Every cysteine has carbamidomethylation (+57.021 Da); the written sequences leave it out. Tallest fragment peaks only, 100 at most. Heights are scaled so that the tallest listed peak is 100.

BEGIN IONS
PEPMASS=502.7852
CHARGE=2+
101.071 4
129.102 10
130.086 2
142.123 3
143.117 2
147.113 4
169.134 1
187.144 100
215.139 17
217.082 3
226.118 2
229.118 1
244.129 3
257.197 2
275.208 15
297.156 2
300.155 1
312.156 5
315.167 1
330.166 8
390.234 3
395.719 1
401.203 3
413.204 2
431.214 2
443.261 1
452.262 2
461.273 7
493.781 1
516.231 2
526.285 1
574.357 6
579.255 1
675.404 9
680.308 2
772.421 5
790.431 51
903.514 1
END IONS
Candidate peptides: {"TIDTIADKK": "99%"}
Molecular formula: C43H77N11O16 | Theoretical neutral mass: 1003.5550 Da | Backbone bonds with an ion: 8 of 8 | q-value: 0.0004 | Protein: Small ribosomal subunit protein bS20 (rpsT, Q2T0K8) | Position in protein: 57-65 | Species: Burkholderia thailandensis | Observed mass: 1003.556 Da | Residues whose order the peaks leave open: none
Ion assignments: 129.102 [y1-H2O]; 130.086 [y1-NH3]; 147.113 [y1]; 187.144 [a2]; 215.139 [b2]; 217.082 [DT internal]; 229.118 [ID internal]; 244.129 [DK internal]; 257.197 [y2-H2O]; 275.208 [y2]; 300.155 [IAD internal]; 312.156 [b3-H2O]; 315.167 [ADK internal]; 330.166 [b3]; 390.234 [y3]; 395.719 [y7 2+]; 401.203 [DTIA internal]; 413.204 [b4-H2O]; 431.214 [b4]; 443.261 [y4-H2O]; 452.262 [y8 2+]; 461.273 [y4]; 493.781 [p-H2O 2+]; 526.285 [b5-H2O]; 574.357 [y5]; 675.404 [y6]; 772.421 [y7-H2O]; 790.431 [y7]; 903.514 [y8]

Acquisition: Organisms in this study: Homo sapiens and Burkholderia thailandensis. The study applies BONCAT labelling (azidonorleucine incorporated through an engineered methionyl-tRNA synthetase, then biotin click chemistry and streptavidin enrichment) to Burkholderia thailandensis. It profiles the bacterial proteome during infection of A549 human lung epithelial cells and compares it with bacterial monoculture in LB. Input lysates and enriched eluates were analysed, with three biological replicates per condition for the quantitative comparison. Recorded for this sample: extract: total lysate (input); fraction: gel band 10. The digestion used trypsin. Instrument | Q Exactive.